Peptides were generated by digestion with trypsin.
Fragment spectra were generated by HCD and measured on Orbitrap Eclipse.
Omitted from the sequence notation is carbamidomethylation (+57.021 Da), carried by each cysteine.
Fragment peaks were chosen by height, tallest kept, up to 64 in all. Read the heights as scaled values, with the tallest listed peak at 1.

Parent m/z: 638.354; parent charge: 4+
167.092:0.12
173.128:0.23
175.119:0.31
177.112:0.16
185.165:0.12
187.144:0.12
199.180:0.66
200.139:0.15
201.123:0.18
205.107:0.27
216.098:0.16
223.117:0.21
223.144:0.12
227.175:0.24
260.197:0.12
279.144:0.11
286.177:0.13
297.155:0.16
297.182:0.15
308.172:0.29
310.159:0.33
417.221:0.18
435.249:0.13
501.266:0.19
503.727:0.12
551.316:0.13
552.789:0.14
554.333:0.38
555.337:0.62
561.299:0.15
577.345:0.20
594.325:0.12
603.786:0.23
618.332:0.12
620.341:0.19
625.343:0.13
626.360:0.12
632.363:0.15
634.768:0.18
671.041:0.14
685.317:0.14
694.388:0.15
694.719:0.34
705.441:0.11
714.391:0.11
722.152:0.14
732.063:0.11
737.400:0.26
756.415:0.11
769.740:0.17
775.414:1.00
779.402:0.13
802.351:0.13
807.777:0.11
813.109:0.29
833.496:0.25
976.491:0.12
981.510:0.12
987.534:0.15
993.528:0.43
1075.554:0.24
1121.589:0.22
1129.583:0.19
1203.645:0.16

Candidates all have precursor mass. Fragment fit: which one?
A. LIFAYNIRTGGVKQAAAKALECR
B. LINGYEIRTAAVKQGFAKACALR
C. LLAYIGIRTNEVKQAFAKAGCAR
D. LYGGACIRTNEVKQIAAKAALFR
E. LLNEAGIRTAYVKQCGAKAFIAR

The answer is E.

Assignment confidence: 99%
Assigned peaks:
y21+++ 775.414
a2 199.180
y9 993.528
y19+++ M+1 694.719
y1 175.119
y22+++ 813.109
y20+++ 737.400
y8 833.496
b2 227.175
y10 1121.589
y5 577.345
y19+++ 694.388
b18++ 987.534
y10++ 561.299
y10-NH3++ 552.789
y11++ 625.343
y6 705.441
y13++ 756.415